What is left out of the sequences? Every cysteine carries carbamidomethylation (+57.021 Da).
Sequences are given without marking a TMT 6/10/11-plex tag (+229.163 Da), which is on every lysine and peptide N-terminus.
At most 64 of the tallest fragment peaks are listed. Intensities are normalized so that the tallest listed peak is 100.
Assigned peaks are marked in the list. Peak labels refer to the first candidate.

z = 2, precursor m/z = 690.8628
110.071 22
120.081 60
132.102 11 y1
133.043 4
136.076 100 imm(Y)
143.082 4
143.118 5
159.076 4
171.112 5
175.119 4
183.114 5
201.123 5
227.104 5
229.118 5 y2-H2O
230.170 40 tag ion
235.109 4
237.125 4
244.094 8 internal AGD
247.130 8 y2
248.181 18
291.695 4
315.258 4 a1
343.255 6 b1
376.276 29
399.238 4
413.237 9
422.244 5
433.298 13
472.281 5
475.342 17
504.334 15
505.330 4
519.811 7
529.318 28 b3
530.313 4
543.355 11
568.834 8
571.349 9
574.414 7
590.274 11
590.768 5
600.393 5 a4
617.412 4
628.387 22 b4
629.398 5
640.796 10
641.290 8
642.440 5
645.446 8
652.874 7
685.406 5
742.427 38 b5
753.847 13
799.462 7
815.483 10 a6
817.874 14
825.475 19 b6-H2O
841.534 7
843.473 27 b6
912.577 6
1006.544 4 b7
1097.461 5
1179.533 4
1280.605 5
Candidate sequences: {"LGEVNTYAGDL": "99%"}
Mods: only the fixed ones
Chemical formula: C58[13C]4H98N13[15N]O21
Theoretical neutral mass: 1379.7136 Da
Mass error: -1.8 ppm
Cleavages seen: 8 of 10
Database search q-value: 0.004
Protein match: Apolipoprotein A-IV (APOA4, P06727)
Protein positions: 66-76
Precursor neutral mass: 1379.711 Da
Order not fixed by the main ion series: G2-E3, A8-G9

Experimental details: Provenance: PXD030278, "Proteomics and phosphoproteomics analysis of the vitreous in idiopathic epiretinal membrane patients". Sample from Homo sapiens. The sample: material: vitreous humor. Digested with trypsin. Mass spectrometer Orbitrap Exploris 480, fragmentation HCD.